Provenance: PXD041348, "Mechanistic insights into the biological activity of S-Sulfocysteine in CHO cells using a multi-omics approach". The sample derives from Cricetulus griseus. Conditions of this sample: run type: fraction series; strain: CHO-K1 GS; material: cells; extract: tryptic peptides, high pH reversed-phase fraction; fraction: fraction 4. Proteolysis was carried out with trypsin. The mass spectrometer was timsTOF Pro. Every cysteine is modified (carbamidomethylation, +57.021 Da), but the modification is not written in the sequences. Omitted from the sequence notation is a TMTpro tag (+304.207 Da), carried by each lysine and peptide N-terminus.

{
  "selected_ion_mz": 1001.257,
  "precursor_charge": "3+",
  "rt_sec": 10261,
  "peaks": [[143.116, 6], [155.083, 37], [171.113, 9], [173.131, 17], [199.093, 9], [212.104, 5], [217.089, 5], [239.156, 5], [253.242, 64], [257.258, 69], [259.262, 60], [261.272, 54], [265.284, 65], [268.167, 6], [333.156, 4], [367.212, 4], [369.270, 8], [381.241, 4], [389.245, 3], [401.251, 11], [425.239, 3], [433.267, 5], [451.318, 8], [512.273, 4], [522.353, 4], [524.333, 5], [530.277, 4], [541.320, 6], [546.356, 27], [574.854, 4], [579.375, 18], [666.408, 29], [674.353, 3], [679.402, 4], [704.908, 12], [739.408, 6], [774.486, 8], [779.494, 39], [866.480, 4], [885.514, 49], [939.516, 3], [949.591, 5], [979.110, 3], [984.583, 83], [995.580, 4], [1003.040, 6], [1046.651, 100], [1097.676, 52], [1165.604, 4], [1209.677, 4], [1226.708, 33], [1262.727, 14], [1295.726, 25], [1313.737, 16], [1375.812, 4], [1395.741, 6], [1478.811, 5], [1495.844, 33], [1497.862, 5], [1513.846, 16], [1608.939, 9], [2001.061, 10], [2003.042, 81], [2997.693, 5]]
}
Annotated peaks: 451.318 = y(1); 522.353 = y(2); 579.375 = y(3); 666.408 = y(4); 779.494 = y(5); 949.591 = y(7); 1046.651 = y(8); 1262.727 = y(10); 1375.812 = y(11); 433.267 = b(1); 546.356 = b(2); 885.514 = b(5); 984.583 = b(6); 1097.676 = b(7); 1226.708 = b(8); 1313.737 = b(9); 1513.846 = b(11); 381.241 = y(5)-H2O^2; 679.402 = y(11)-H2O^2; 1209.677 = b(8)-NH3; 1295.726 = b(9)-H2O; 1495.844 = b(11)-H2O; 1608.939 = b(12)-H2O; 995.580 = prec-NH3^3; 143.116 = internal-GI-CO; 155.083 = internal-PG; 171.113 = internal-GI; 212.104 = internal-PN; 268.167 = internal-PGI
Possible sequences:
  QLPNQVLESISIIDTPGILSGAK [0.99]
Chemical formula: C122[13C]14H231N29[15N]4O41 | Theoretical neutral mass: 3000.7356 Da | Bonds covered: 17 of 22 | Neutral mass: 3000.749 Da | Order not shown by the fragments: P3-Q5, I10-S11, D14-T15, G17-I18